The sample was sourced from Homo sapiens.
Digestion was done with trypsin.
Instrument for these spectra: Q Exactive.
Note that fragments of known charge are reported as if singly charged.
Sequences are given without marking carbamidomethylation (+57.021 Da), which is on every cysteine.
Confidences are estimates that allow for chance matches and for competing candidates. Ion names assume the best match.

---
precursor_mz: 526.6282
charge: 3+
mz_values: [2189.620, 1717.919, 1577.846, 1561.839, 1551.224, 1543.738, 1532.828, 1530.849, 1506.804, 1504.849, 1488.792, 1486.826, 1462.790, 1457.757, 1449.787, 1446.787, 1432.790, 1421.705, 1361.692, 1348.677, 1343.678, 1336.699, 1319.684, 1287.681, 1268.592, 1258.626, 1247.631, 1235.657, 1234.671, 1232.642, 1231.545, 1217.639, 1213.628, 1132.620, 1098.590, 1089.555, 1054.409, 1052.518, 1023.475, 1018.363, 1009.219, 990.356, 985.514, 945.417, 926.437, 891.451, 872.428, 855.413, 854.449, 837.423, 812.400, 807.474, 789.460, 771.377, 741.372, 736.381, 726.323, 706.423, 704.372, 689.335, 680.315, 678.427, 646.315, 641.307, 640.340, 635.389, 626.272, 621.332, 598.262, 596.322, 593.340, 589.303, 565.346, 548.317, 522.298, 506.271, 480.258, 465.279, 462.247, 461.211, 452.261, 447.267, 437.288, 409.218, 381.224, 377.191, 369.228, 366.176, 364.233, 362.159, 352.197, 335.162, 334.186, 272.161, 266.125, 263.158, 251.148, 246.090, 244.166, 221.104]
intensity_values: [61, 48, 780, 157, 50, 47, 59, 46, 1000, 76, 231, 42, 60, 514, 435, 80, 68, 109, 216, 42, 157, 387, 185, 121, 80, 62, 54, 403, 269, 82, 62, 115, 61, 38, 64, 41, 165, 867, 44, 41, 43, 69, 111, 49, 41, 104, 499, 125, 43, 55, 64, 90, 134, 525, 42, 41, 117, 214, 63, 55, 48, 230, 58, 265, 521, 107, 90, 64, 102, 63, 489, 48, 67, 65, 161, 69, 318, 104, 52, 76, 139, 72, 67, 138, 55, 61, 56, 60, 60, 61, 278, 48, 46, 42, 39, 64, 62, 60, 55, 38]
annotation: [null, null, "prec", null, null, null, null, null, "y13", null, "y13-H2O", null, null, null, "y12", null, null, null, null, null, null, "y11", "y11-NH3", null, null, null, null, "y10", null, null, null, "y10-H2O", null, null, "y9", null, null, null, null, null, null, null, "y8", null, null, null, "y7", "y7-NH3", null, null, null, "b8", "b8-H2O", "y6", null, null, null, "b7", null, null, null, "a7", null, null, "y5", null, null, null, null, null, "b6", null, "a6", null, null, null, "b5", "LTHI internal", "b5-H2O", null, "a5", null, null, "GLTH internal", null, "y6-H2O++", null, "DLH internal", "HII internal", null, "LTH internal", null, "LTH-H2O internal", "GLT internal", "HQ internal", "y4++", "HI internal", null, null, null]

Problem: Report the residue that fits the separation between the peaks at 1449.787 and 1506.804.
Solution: Gap 57.017: glycine (G), residue mass 57.021.

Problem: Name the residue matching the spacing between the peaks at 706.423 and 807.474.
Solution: The spacing comes out at 101.051. That corresponds to threonine (T), residue mass 101.048.

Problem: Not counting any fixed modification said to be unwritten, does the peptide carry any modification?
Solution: Modifications to report: none.

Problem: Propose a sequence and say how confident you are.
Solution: AGLTHIITMDLHQK
Assignment confidence: highly likely, 85%